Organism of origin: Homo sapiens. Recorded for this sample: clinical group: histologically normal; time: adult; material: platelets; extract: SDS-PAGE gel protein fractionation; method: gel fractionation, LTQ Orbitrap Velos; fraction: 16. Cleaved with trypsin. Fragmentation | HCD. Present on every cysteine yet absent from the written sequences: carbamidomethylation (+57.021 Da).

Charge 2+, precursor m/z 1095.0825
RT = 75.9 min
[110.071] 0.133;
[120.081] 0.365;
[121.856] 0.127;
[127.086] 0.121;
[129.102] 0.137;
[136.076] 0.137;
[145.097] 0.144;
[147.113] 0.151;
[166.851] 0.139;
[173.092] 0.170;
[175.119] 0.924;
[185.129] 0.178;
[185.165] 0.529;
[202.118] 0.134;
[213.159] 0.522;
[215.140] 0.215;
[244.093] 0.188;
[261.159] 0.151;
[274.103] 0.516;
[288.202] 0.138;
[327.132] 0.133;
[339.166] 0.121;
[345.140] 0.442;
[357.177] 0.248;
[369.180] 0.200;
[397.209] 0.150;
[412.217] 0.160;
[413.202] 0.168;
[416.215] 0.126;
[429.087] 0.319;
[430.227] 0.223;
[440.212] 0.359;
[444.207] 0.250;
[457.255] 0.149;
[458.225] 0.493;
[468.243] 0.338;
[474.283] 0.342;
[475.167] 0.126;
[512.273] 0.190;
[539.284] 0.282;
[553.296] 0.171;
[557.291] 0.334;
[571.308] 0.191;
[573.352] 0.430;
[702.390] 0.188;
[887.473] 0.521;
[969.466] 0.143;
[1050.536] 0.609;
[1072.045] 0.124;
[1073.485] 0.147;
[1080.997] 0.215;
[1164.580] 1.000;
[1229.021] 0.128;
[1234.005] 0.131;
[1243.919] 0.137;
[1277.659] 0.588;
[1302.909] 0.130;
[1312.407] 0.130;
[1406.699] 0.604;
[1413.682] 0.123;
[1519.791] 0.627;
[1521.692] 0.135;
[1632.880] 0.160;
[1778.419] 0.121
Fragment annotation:
- 136.076: imm. Y
- 175.119: y1
- 185.129: internal AL
- 185.165: a2
- 213.159: b2
- 215.140: internal LT
- 244.093: internal GDA
- 274.103: internal TGD
- 288.202: y2
- 339.166: internal ELN-H2O
- 345.140: internal TGDA
- 357.177: internal ELN
- 457.255: y3-NH3
- 468.243: b5-H2O
- 474.283: y3
- 539.284: b6-H2O
- 557.291: b6
- 573.352: y4
- 702.390: y5
- 887.473: y7
- 1050.536: y8
- 1164.580: y9
- 1277.659: y10
- 1406.699: y11
- 1519.791: y12
- 1632.880: y13
Potential peptides:
1. VLTGDALLELNYGQEVWLR: 99%
Formula: C100H157N25O30
Theoretical neutral mass: 2188.1528 Da
Precursor mass error: -1.1 ppm
Cleavages seen: 13 of 18
Source protein: Multimerin-1 (MMRN1, Q13201)
Location: 1186-1204
Protein's organism: Homo sapiens
Neutral mass: 2188.150 Da